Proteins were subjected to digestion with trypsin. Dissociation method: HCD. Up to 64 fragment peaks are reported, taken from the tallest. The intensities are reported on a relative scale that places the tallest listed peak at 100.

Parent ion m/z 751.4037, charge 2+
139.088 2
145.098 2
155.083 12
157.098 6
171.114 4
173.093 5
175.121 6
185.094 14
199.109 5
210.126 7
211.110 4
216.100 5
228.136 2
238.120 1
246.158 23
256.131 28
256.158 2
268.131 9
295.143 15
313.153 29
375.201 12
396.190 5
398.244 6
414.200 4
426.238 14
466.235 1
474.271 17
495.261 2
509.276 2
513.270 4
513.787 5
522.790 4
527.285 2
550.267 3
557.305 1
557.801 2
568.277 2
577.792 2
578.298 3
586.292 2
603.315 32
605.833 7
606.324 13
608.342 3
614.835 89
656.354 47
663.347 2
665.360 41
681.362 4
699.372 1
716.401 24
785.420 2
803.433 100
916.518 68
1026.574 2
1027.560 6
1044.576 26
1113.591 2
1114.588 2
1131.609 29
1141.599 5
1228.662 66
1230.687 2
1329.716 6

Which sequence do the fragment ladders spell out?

The neutral mass calculated from the precursor m/z 751.4037 and charge 2+ is 1500.793 Da.

Stepping through the y ions from the C-terminus, beginning from water plus a proton (19.018):
y1 175.121: +156.103 = R
y2 246.158: +71.037 = A
y3 375.201: +129.043 = E
y4 474.271: +99.070 = V
y5 603.315: +129.044 = E
y6 716.401: +113.086 = L/I
y7 803.433: +87.032 = S
y8 916.518: +113.085 = L/I
y9 1044.576: +128.058 = Q
y10 1131.609: +87.033 = S
y11 1228.662: +97.053 = P
y12 1329.716: +101.054 = T
What is left from the last y ion to MH+: 172.08 = maybe A + T; order not shown

The b series goes from the N-terminus, and its starting value is a proton (1.007):
b2 173.093: +172.086 = maybe A + T; order not shown
b(n) 586.292: +413.199 = an unresolved gap
b(n) 699.372: +113.080 = L/I

So far the sequence reads <gap 172.086>TPSQLSLEVEAR, with masses in place of the unread parts. Mass does not tell L from I, so L stands for either.

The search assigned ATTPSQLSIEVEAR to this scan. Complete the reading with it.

172.086 = AT (calculated 172.085)
Total: 1500.778 Da calculated, 1500.793 Da from the precursor.

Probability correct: 0.99
Peak annotations: a2 145.098; b2-H2O 155.083; internal PS-CO 157.098; internal TP-CO 171.114; b2 173.093; y1 175.121; internal PS 185.094; internal TP 199.109; internal SQ 216.100; y2 246.158; b3-H2O 256.131; internal PSQ-H2O 295.143; internal PSQ 313.153; y3 375.201; internal TPSQ 414.200; internal PSQL 426.238; y4 474.271; internal PSQLS 513.270; y9-H2O++ 513.787; y9++ 522.790; y10-H2O++ 557.305; y10-NH3++ 557.801; b6-H2O 568.277; b6 586.292; y5 603.315; y11-H2O++ 605.833; y11-NH3++ 606.324; y11++ 614.835; y12-H2O++ 656.354; y12++ 665.360; b7-H2O 681.362; b7 699.372; y6 716.401; y7-H2O 785.420; y7 803.433; y8 916.518; y9-H2O 1026.574; y9 1044.576; y10-H2O 1113.591; y10-NH3 1114.588; y10 1131.609; y11 1228.662; y12 1329.716